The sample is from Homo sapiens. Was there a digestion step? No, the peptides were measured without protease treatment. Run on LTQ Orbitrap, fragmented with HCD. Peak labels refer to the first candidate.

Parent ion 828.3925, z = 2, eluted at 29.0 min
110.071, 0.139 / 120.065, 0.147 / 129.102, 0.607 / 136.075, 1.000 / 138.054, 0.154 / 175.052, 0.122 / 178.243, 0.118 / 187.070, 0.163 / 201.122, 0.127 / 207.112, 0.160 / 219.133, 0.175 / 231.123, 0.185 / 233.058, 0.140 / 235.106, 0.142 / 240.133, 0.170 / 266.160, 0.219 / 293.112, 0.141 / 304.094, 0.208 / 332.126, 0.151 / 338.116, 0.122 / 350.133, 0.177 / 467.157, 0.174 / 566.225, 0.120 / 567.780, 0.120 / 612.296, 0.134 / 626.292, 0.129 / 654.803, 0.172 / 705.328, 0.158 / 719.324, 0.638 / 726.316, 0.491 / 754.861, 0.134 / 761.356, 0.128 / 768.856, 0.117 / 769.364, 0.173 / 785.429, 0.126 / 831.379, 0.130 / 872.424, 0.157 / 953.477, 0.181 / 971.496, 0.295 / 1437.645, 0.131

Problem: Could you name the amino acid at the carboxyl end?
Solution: Residue: threonine (T).

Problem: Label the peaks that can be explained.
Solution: 120.07: y1 +T; 219.13: y2 +V; 187.07: b2 +AD; 350.13: b3 +Y; 872.42: b7; 971.50: b8 +V; 567.78: b9^2 +Y; 654.80: b11^2 +AC; 1437.65: b12 +E; 719.32: b12^2; 768.86: b13^2 +V; 201.12: y2-H2O; 332.13: b3-H2O; 726.32: b6-H2O; 953.48: b8-H2O; 175.05: internal AC; 207.11: internal YA-CO; 233.06: internal CE; 235.11: internal YA; 266.16: internal KH; 293.11: internal YE; 304.09: internal ACE; 338.12: internal YAC; 467.16: internal YACE; 110.07: imm(H); 136.08: imm(Y); 769.36: b13^2 M+1

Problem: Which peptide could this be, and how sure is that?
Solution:
- ADYEKHKVYACEVT (confidence 99%)

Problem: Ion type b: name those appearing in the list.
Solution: b2, b3, b7, b8, b9, b11, b12 and b13.

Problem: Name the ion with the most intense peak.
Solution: The ion observed at m/z 136.075 is imm(Y). It represents the immonium ion of tyrosine.

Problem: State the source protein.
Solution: Immunoglobulin kappa constant (IGKC, P01834), residues 77 to 90; number of other genes with the same peptide: 1.